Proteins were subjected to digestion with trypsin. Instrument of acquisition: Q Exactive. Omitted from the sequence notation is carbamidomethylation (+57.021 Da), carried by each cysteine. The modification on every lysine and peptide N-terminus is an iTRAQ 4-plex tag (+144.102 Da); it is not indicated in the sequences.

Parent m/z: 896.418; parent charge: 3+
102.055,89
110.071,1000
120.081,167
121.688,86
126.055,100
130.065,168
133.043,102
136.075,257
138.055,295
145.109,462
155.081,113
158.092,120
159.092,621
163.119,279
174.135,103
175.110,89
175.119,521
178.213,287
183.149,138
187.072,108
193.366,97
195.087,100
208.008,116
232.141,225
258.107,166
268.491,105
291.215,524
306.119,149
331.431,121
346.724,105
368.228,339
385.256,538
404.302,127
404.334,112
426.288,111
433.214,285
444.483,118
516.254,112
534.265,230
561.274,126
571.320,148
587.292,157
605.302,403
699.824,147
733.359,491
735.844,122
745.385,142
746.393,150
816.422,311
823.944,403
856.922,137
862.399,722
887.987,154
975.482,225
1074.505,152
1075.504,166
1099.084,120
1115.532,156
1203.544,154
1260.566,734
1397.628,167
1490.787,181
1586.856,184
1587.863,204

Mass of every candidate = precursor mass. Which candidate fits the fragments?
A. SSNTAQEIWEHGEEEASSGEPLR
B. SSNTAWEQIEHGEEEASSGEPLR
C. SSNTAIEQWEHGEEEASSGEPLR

Option A: SSNTAQEIWEHGEEEASSGEPLR. Per candidate, the matched b and y ions number 16 for A, 13 for B and 14 for C.

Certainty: near certain, 99%
Peak assignments: H immonium at 110.071 | y12 at 1260.566 | b7 at 862.399 | W immonium at 159.092 | y3 at 385.256 | y1 at 175.119 | b6 at 733.359 | cleaved tag at 145.109 | b5 at 605.302 | y3-NH3 at 368.228 | y8 at 816.422 | b3 at 433.214 | b4 at 534.265 | b8 at 975.482 | b1 at 232.141 | y13 at 1397.628 | internal QE at 258.107 | y10 M+1 at 1075.504 | b5-H2O at 587.292 | y11 at 1203.544 | y10 at 1074.505 | y5 at 571.320 | y7 at 745.385 | y1-NH3 at 158.092 | b4-H2O at 516.254 | internal GE at 187.072 | internal HG at 195.087 | E immonium at 102.055